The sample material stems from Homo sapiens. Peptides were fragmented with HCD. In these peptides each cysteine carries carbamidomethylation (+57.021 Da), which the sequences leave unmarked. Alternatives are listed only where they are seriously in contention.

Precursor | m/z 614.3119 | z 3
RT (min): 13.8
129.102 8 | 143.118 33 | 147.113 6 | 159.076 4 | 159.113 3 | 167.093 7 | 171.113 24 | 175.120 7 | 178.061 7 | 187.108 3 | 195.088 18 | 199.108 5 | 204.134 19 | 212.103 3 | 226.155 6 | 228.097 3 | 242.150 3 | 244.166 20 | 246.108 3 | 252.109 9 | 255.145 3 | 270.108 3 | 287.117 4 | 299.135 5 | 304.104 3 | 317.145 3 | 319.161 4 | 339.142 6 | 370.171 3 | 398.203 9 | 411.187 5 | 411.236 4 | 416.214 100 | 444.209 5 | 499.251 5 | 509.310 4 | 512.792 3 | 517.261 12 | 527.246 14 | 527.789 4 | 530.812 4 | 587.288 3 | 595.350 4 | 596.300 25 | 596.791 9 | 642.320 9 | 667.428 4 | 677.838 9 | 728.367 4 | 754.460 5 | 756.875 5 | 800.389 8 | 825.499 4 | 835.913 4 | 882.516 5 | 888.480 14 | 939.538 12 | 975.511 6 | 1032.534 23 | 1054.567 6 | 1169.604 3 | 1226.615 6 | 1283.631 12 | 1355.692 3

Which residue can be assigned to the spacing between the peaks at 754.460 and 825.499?
They sit 71.039 apart, and that matches alanine (A) (residue mass 71.037).

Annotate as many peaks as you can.
143.12 = a2 | 171.11 = b2 | 244.17 = y2 | 1283.63 = y14 | 939.54 = y10 | 642.32 = y14++ | 677.84 = y15++ | 129.10 = y1-H2O | 800.39 = y18++ | 1226.62 = y13 | 1054.57 = y11 | 226.16 = y2-H2O | 147.11 = y1 | 754.46 = y7 | 882.52 = y9 | 756.88 = y17++ | 728.37 = y16++ | 825.50 = y8 | 667.43 = y6 | 835.91 = y19++ | 527.79 = y11++ | 246.11 = internal SGT | 1169.60 = y12 | 242.15 = b3 | 228.10 = internal SGT-H2O | 317.15 = internal ASGT

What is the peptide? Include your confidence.
AVASGTAGGDDGGASGRPLPK (0.99)